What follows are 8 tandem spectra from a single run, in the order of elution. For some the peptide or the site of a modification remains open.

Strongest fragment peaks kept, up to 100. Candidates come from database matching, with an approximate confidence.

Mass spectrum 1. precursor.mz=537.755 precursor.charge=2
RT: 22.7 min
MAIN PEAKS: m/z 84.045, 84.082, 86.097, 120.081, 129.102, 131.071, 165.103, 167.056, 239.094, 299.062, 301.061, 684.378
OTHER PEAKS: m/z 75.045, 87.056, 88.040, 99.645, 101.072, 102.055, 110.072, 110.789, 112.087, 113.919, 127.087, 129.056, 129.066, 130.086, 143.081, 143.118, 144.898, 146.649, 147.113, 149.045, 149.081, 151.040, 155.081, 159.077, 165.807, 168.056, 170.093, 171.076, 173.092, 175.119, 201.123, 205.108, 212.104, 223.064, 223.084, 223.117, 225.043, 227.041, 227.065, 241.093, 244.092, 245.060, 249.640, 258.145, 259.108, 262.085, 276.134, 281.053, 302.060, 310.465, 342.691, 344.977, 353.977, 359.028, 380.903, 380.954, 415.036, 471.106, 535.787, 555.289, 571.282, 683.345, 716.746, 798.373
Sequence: unidentified

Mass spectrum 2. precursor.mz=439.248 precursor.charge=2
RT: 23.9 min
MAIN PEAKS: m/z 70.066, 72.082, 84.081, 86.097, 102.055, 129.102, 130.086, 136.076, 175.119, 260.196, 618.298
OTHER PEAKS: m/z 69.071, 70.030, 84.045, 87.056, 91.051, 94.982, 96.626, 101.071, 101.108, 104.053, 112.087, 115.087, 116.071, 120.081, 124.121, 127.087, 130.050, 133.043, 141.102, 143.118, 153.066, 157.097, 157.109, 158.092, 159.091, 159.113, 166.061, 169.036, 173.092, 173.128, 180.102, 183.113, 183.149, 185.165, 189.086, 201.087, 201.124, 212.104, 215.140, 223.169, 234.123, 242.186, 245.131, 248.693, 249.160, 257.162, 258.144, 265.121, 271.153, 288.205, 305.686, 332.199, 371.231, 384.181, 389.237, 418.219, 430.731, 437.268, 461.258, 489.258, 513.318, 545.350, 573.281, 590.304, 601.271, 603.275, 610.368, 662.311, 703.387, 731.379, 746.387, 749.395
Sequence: RNFAELK - tentative
Peak assignments: 260.20 is y2 | 389.24 is y3 | 271.15 is b2 | 418.22 is b3 | 489.26 is b4 | 245.13 is b4^2 | 618.30 is b5 | 731.38 is b6 | 129.10 is y1-H2O | 130.09 is y1-NH3 | 242.19 is y2-H2O | 371.23 is y3-H2O | 703.39 is y6-H2O | 601.27 is b5-NH3 | 461.26 is a4 | 590.30 is a5 | 430.73 is p-NH3^2 | 84.05 is imm(E-H2O) | 84.08 is imm(K-NH3) | 86.10 is imm(L/I) | 87.06 is imm(N) | 101.11 is imm(K) | 102.06 is imm(E) | 112.09 is imm(R-NH3) | 120.08 is imm(F)

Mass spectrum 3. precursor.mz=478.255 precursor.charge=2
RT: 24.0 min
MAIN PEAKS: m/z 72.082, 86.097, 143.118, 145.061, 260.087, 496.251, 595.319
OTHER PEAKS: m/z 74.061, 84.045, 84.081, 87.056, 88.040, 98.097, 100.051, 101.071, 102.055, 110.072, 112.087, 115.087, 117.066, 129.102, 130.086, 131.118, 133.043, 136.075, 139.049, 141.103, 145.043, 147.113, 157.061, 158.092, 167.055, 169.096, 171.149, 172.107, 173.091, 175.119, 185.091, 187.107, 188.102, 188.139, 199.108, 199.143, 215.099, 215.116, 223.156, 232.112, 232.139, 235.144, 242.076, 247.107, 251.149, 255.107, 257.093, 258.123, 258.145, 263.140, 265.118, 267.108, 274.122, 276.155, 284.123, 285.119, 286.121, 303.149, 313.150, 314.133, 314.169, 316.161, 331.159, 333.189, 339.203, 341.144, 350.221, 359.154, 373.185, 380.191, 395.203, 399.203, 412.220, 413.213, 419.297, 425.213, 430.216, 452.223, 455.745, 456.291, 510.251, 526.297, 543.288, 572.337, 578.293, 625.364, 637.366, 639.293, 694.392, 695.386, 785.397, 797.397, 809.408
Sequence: no reliable match

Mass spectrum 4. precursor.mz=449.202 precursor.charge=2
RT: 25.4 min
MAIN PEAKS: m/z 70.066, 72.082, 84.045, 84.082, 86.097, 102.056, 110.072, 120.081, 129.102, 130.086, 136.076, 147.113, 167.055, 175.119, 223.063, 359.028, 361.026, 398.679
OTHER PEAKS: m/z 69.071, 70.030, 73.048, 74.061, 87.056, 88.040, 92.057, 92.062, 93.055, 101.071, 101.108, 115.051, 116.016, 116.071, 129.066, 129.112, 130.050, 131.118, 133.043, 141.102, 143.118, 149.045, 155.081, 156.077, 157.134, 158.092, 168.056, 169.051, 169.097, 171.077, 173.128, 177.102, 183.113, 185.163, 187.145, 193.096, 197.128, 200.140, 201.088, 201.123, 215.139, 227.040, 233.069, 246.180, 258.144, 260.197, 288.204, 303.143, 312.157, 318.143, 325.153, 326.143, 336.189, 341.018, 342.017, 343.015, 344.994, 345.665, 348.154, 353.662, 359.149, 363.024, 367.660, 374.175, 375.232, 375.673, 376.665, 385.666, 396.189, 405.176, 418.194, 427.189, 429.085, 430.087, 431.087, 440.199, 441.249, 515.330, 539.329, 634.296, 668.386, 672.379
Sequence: no confident match

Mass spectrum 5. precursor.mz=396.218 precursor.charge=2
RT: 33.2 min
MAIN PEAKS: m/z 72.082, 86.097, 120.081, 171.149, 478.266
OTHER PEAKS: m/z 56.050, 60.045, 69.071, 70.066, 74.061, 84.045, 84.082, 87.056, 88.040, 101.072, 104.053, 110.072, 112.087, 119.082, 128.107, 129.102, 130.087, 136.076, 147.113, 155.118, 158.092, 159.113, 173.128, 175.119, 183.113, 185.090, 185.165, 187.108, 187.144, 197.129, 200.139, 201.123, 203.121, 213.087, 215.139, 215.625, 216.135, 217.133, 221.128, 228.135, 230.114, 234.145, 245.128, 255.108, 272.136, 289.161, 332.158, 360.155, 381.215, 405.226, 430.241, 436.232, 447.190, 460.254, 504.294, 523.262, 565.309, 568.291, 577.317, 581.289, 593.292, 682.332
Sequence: VVDPFSK - good
Intensity explained: 61% | Bonds covered: 5 of 6
Peak assignments: 147.11 is y1 | 234.15 is y2 | 381.22 is y3 | 478.27 is y4 | 593.29 is y5 | 129.10 is y1-H2O | 130.09 is y1-NH3 | 216.14 is y2-H2O | 460.25 is y4-H2O | 171.15 is a2 | 185.09 is int(DP-CO) | 213.09 is int(DP) | 217.13 is int(PF-CO) | 245.13 is int(PF) | 332.16 is int(PFS) | 360.16 is int(DPF) | 447.19 is int(DPFS) | 60.05 is imm(S) | 70.07 is imm(P) | 72.08 is imm(V) | 84.08 is imm(K-NH3) | 88.04 is imm(D) | 120.08 is imm(F)

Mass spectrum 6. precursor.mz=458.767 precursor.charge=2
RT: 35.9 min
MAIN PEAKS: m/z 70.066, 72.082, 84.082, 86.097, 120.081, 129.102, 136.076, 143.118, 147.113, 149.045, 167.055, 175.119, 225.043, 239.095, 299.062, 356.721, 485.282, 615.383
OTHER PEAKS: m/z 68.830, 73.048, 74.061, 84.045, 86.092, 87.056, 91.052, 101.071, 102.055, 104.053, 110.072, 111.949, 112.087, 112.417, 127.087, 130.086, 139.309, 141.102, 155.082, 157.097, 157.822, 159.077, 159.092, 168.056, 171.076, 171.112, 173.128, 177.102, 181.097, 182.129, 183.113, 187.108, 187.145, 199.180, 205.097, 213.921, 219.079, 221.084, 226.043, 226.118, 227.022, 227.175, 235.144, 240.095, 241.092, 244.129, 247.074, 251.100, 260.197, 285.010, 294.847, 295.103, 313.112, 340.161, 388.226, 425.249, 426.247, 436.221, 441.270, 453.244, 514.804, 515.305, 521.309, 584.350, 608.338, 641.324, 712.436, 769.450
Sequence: FGPGGQLLK - fair
Peak assignments: 147.11 is y1 | 260.20 is y2 | 615.38 is y6 | 712.44 is y7 | 356.72 is y7^2 | 769.45 is y8 | 205.10 is b2 | 129.10 is y1-H2O | 130.09 is y1-NH3 | 177.10 is a2 | 340.16 is int(PGGQ) | 453.24 is int(PGGQL) | 70.07 is imm(P) | 84.05 is imm(Q-NH3) | 84.08 is imm(K-NH3) | 86.10 is imm(L/I) | 101.07 is imm(Q) | 120.08 is imm(F)

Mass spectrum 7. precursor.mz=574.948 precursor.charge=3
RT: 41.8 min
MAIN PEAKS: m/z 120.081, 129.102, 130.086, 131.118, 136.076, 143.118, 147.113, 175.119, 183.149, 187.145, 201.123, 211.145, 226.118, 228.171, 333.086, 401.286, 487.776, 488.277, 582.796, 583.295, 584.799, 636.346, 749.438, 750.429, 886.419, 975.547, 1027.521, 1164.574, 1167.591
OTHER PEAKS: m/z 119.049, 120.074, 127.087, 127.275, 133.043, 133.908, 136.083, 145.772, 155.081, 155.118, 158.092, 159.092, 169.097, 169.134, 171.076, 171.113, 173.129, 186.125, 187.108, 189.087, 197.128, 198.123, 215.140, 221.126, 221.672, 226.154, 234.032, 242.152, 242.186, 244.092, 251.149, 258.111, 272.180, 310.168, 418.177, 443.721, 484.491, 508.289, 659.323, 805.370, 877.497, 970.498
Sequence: IC(cam)GDIHGQYYDLLR - good
Intensity explained: 25% | Bonds covered: 6 of 13
Peak assignments: 175.12 is y1 | 401.29 is y3 | 970.50 is y7 | 1027.52 is y8 | 1164.57 is y9 | 582.80 is y9^2 | 805.37 is y13^2 | 158.09 is y1-NH3 | 333.09 is int(C(cam)GD) | 133.04 is imm(C(cam)) | 136.08 is imm(Y) | 583.30 is y9^2 13C

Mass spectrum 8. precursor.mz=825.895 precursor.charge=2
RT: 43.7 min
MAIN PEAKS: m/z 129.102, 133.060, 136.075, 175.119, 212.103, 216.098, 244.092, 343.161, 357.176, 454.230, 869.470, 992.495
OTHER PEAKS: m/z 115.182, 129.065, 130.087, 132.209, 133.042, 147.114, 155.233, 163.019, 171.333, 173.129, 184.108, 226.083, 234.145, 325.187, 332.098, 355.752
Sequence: unassigned

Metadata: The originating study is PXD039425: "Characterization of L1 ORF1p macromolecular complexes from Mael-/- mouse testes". Taxon: Mus musculus. The study characterises proteins bound to LINE-1 ORF1p in testes of piRNA-deficient Maelstrom null mice, where ORF1p forms cytoplasmic aggregates in spermatocytes. Anti-ORF1p co-immunoprecipitations were compared with beads-only and IgG isotype controls in two independent experiments. The design also includes higher-stringency washes (300 mM KCl) and RNase treatment of extracts before immunoprecipitation. Sample conditions: strain: C57BL/6; material: testis extract; genotype: Mael knockout; time: 3 months of age; treatment: anti-ORF1p immunoprecipitation; rnase treatment: RNase A, T1 and I. The peptides result from digestion with trypsin. Mass spectrometer Q Exactive, fragmentation HCD.